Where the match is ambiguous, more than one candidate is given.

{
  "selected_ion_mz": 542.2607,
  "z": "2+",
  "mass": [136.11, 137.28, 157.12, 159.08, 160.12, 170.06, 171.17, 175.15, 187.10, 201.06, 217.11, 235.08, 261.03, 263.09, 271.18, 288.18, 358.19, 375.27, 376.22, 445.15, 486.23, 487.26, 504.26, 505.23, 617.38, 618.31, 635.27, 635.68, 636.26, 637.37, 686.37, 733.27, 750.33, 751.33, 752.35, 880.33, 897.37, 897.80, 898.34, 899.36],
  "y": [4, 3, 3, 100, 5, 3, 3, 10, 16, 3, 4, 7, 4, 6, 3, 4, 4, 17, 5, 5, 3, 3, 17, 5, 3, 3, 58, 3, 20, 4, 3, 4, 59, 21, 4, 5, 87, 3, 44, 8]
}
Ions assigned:
mz,ion
175.15,y1
288.18,y2
375.27,y3
504.26,y4
635.27,y5
750.33,y6
897.37,y7
187.10,b2
157.12,y1-H2O
271.18,y2-NH3
358.19,y3-NH3
486.23,y4-H2O
617.38,y5-H2O
618.31,y5-NH3
733.27,y6-NH3
880.33,y7-NH3
170.06,b2-NH3
159.08,a2
376.22,y3 isotope
505.23,y4 isotope
751.33,y6 isotope
Best match: SVFDMESIR
Conf.: high, 99%
Mods: none; Calculated mass: 1082.5066 Da; Mass error: +0.2 ppm; Bonds covered: 7 of 8; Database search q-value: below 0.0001; Source protein: Methylenetetrahydrofolate reductase (Tery_4692, Q10VR8); Taxon: Trichodesmium erythraeum; Order not fixed by the main ion series: S1-V2

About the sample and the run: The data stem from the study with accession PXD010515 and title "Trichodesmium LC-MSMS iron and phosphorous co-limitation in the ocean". The sample originates from Trichodesmium erythraeum IMS101. Recorded for this sample: strain: IMS101. Proteins were proteolysed with trypsin. Mass spectrometer: Orbitrap Fusion. Low-resolution MS/MS; allow 0.5 m/z on fragment masses.